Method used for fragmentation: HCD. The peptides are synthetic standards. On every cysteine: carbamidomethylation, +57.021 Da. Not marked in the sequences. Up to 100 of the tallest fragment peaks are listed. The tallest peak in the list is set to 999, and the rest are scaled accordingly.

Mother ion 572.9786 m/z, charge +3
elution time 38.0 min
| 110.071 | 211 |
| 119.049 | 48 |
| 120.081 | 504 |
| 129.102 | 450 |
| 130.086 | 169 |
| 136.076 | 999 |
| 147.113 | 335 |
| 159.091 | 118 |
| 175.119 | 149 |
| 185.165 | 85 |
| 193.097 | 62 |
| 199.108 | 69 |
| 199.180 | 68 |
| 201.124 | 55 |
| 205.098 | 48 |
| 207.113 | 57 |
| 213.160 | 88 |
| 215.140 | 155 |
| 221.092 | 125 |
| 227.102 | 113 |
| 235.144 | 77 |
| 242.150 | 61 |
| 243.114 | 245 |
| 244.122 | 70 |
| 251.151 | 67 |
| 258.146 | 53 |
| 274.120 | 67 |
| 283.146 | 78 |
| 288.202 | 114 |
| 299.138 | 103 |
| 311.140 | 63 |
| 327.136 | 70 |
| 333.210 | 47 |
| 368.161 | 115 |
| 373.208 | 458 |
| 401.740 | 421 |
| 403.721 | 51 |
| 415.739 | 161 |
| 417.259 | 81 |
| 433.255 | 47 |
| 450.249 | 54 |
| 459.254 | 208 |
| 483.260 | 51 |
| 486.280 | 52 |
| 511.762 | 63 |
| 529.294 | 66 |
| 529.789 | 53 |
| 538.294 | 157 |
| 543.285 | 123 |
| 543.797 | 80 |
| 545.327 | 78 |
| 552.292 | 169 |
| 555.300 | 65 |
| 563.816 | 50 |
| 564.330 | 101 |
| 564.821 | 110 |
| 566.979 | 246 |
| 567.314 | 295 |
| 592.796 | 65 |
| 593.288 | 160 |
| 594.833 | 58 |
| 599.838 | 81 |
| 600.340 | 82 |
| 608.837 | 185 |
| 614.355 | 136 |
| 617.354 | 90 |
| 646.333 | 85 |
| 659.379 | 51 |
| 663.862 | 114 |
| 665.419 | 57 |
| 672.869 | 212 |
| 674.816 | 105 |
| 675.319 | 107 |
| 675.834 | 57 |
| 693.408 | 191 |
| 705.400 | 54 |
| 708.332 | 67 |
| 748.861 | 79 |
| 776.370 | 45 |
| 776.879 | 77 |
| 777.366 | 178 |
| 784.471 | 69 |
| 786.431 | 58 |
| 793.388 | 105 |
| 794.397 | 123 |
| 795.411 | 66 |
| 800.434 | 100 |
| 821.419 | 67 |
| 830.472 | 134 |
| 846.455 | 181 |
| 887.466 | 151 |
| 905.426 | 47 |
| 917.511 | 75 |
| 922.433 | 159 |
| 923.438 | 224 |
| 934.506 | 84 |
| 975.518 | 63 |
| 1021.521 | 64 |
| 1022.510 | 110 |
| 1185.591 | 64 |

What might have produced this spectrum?
LYRIFHSWLQPEK
Assignment confidence: confident

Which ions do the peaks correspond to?
y1 147.113
y3 373.208
y5 614.355
y6 800.434
y7 887.466
b3 433.255
b5 693.408
b6 830.472
b6^2+ 415.739
b7 917.511
b7^2+ 459.254
b8^2+ 552.292
b9^2+ 608.837
b10^2+ 672.869
y1-18 129.102
y1-17 130.086
y2-18 258.146
y4-18 483.260
b7-18^2+ 450.249
b8-18^2+ 543.285
b9-18^2+ 599.838
b10-18^2+ 663.862
a5 665.419
precursor-18^3+ 566.979
precursor-17^3+ 567.314
int(PE-28) 199.108
int(PE) 227.102
int(LQ) 242.150
int(SW) 274.120
int(RIF) 417.259
imm(H) 110.071
imm(F) 120.081
imm(Y) 136.076
imm(W) 159.091
b9-18^2+ iso1 600.340

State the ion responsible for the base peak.
What appears at m/z 136.076 is imm(Y), namely the immonium ion of tyrosine.

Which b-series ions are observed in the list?
b3, b5, b6, b7, b8, b9 and b10.

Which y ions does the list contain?
y1, y3, y5, y6 and y7.